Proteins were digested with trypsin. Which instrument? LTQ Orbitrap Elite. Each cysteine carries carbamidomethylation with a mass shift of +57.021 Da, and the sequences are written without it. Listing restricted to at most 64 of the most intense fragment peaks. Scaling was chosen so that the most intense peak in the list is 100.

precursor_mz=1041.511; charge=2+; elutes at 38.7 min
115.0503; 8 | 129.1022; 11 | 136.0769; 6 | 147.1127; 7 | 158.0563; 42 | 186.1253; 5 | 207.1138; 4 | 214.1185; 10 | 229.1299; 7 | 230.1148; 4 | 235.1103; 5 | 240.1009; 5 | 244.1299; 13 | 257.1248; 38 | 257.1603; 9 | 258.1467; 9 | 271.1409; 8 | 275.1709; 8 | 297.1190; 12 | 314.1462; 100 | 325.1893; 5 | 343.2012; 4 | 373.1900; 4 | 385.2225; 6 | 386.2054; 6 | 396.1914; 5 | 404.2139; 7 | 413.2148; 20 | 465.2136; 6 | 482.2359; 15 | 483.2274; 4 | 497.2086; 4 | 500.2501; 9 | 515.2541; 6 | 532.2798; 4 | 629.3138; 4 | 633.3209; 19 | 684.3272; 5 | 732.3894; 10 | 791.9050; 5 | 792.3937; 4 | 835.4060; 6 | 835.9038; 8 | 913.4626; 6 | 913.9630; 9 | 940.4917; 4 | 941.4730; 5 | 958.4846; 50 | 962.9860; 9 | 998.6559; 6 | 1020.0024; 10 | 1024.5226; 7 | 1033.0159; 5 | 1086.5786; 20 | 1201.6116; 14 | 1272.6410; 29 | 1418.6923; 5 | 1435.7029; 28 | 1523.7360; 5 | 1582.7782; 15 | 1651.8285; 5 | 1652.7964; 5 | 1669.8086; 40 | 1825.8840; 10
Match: (carb)-NVGVSFYADKPEVTQEQK
Confidence: 85%
Next best: none found
PTMs: carbamylation on the N-terminus | Formula: C91H140N24O32 | Monoisotopic mass: 2081.0065 Da | Explained intensity: 81% | Cleavages seen: 15 of 17 | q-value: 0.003 | Precursor neutral mass: 2081.007 Da | Order not shown by the fragments: P11-E12, T14-Q15
Fragment matches: 129.1022 is y1-H2O | 136.0769 is imm(Y) | 147.1127 is y1 | 158.0563 is b1 | 207.1138 is internal-SF-CO | 229.1299 is a2 | 230.1148 is internal-TQ | 235.1103 is internal-SF | 240.1009 is b2-NH3 | 244.1299 is internal-DK | 257.1248 is b2 | 257.1603 is y2-H2O | 258.1467 is y2-NH3 | 275.1709 is y2 | 297.1190 is b3-NH3 | 314.1462 is b3 | 385.2225 is a4 | 386.2054 is y3-H2O | 396.1914 is b4-NH3 | 404.2139 is y3 | 413.2148 is b4 | 482.2359 is b5-H2O | 500.2501 is b5 | 633.3209 is y5 | 732.3894 is y6 | 835.4060 is y14++ | 835.9038 is y14++ iso1 | 958.4846 is y8 | 962.9860 is y17++ | 1086.5786 is y9 | 1201.6116 is y10 | 1272.6410 is y11 | 1418.6923 is y12-NH3 | 1435.7029 is y12 | 1582.7782 is y13 | 1652.7964 is y14-NH3 | 1669.8086 is y14 | 1825.8840 is y16